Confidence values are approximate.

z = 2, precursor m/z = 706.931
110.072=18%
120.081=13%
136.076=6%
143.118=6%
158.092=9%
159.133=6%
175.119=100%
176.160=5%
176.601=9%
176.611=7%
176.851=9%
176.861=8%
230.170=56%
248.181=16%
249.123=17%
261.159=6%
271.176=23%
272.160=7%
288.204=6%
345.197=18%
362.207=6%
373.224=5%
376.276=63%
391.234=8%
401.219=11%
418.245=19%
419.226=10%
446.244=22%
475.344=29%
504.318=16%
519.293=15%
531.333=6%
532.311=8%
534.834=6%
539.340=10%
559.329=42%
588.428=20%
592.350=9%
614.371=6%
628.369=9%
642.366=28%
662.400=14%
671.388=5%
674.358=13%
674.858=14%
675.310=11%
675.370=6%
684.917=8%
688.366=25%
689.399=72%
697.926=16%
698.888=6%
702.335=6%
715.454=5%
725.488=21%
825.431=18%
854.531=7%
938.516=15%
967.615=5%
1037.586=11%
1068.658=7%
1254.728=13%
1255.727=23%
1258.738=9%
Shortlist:
1. [+229.1629]-DTLEHLVK[+229.1629] (99%)
PTMs: a TMT 6/10/11-plex tag on the N-terminus and a TMT 6/10/11-plex tag on K8; Elemental formula: C58[13C]8H111N13[15N]2O18; Calculated mass: 1411.8441 Da; Measured neutral mass: 1411.847 Da; Residues whose order the peaks leave open: none
Interpreted peaks:
imm(H): 110.072
cleaved tag: 230.170
b1: 345.197
y1: 376.276
b2: 446.244
y2: 475.344
b7++: 519.293
a3: 531.333
y7++: 534.834
b3: 559.329
y3: 588.428
b4: 688.366
parent-H2O++: 697.926
y4: 725.488
b5: 825.431
y5: 854.531
b6: 938.516
y6: 967.615
b7: 1037.586
y7: 1068.658

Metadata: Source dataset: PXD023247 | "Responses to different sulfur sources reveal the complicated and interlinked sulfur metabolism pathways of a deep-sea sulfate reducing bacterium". Sample source (organism): Oceanidesulfovibrio marinus. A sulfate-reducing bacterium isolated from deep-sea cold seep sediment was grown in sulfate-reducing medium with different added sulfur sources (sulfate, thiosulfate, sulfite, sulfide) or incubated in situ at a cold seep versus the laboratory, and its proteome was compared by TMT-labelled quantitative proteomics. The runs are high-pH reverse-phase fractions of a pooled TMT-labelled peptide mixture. Conditions of this sample: run type: fraction series; strain: CS1; material: cells. Protease for the digest: trypsin. The spectra come from Q Exactive Plus, and fragmentation was by HCD.